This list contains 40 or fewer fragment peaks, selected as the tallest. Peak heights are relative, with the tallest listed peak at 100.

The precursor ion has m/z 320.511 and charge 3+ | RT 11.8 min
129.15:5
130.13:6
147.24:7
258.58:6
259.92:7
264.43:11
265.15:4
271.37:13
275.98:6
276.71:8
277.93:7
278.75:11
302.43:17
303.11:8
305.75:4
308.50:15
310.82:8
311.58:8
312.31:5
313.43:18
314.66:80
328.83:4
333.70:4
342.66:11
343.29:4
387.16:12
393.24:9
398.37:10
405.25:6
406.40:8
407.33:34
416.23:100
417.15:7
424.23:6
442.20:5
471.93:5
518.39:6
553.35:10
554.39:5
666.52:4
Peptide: [+27.9949]-RKELEEK
ID confidence: 85%
Modifications: formylation on the N-terminus; Formula: C40H70N12O15; Intensity explained: 40%; Bond coverage: 5 of 6; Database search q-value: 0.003; Neutral mass: 958.511 Da
Peaks accounted for:
129.15:5 y1-H2O+
130.13:6 n/a
147.24:7 y1+
258.58:6 n/a
259.92:7 y4++
264.43:11 n/a
265.15:4 n/a
271.37:13 n/a
275.98:6 n/a
276.71:8 n/a
277.93:7 n/a
278.75:11 n/a
302.43:17 n/a
303.11:8 n/a
305.75:4 n/a
308.50:15 n/a
310.82:8 n/a
311.58:8 n/a
312.31:5 n/a
313.43:18 b2+
314.66:80 precursor-H2O+++
328.83:4 n/a
333.70:4 n/a
342.66:11 b5++
343.29:4 n/a
387.16:12 y3-H2O+
393.24:9 n/a
398.37:10 b6-H2O++
405.25:6 y3+
406.40:8 n/a
407.33:34 b6++
416.23:100 n/a
417.15:7 n/a
424.23:6 n/a
442.20:5 b3+
471.93:5 n/a
518.39:6 y4+
553.35:10 n/a
554.39:5 n/a
666.52:4 n/a

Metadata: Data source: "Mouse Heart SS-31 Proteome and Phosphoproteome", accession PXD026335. Sample source (organism): Mus musculus. Enzyme: trypsin. The fragments were produced by CID. Fragments were measured at unit resolution, so match them within 0.5 m/z.